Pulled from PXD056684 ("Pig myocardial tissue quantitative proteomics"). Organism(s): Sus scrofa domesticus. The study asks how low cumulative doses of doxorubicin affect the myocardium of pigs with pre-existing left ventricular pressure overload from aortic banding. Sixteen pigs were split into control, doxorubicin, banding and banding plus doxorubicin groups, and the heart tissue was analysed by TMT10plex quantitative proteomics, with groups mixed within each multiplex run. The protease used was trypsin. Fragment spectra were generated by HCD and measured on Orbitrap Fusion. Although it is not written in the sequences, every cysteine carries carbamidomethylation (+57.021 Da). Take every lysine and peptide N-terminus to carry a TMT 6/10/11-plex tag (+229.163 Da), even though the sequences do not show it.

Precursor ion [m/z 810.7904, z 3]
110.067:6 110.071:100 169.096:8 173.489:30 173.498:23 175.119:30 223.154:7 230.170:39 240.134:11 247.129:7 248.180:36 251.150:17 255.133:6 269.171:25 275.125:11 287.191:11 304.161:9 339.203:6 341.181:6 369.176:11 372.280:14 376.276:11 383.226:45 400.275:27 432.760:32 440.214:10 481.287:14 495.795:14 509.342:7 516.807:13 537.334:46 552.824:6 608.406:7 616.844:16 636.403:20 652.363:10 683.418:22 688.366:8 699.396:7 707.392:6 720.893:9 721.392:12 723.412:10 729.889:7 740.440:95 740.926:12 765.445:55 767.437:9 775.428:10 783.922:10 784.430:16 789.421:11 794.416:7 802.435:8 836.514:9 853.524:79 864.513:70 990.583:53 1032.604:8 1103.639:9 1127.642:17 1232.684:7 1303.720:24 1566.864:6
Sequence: GIHVEVPAAEAHHLGPLQVAR - very strong, 99%
Modified residues: only the fixed ones
Chemical formula: C106[13C]4H177N32[15N]O29
Calculated mass: 2429.3495 Da
Explained intensity: 83%
Precursor neutral mass: 2429.349 Da
Order not fixed by the main ion series: P16-A20
What each peak is:
m/z 110.071: immonium H
m/z 740.440: y7
m/z 853.524: y8
m/z 864.513: b6
m/z 765.445: b5
m/z 990.583: y9
m/z 537.334: b3
m/z 383.226: b5++
m/z 230.170: tag ion
m/z 432.760: b6++
m/z 175.119: y1
m/z 400.275: b2
m/z 269.171: b3++
m/z 1303.720: b11
m/z 683.418: y6
m/z 636.403: b4
m/z 251.150: internal-IH
m/z 1127.642: y10
m/z 616.844: b10++
m/z 784.430: y15++ isotope
m/z 372.280: a2
m/z 481.287: b7++
m/z 495.795: y9++
m/z 516.807: b8++
m/z 721.392: b12++ isotope
m/z 287.191: b1
m/z 369.176: internal-PAAE
m/z 240.134: internal-PAA
m/z 275.125: internal-HH
m/z 789.421: b13++
m/z 783.922: y15++
m/z 723.412: y7-NH3
m/z 652.363: b11++
m/z 440.214: internal-PAAEA
m/z 720.893: b12++
m/z 1103.639: b9
m/z 836.514: a6
m/z 169.096: internal-PA
m/z 1032.604: b8
m/z 247.129: internal-HH-CO
m/z 509.342: a3
m/z 608.406: a4
m/z 223.154: internal-IH-CO
m/z 1232.684: b10
m/z 339.203: internal-PLQ